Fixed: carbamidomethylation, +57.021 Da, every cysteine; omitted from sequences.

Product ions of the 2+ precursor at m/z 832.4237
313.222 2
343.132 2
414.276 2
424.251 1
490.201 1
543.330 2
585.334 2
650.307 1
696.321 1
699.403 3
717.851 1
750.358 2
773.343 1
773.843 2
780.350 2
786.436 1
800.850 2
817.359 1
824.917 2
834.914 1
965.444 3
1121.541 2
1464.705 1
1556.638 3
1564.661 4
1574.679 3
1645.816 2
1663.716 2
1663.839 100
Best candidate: KALETGVSQTWSNSR (confidence 90%)
Calculated monoisotopic mass: 1662.8325 Da; Error: +0.2 ppm; Bond coverage: 6 of 14; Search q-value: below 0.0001; Source protein: 17 kDa surface antigen (CCNA_00359, A0A0H3C5P3); Location: 108-122; Protein's organism: Caulobacter vibrioides; Measured neutral mass: 1662.833 Da
What each peak is:
- 313.222: b3
- 424.251: b4-18
- 699.403: b7
- 750.358: y6
- 786.436: b8
- 965.444: y8
- 1121.541: y10
- 1464.705: y13
- 1663.839: parent

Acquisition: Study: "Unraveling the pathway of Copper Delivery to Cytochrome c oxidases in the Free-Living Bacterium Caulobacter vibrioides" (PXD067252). Derived from Caulobacter vibrioides NA1000. Conditions of this sample: strain: NA1000; material: whole cells. Proteins were subjected to digestion with trypsin. The instrument was timsTOF Pro.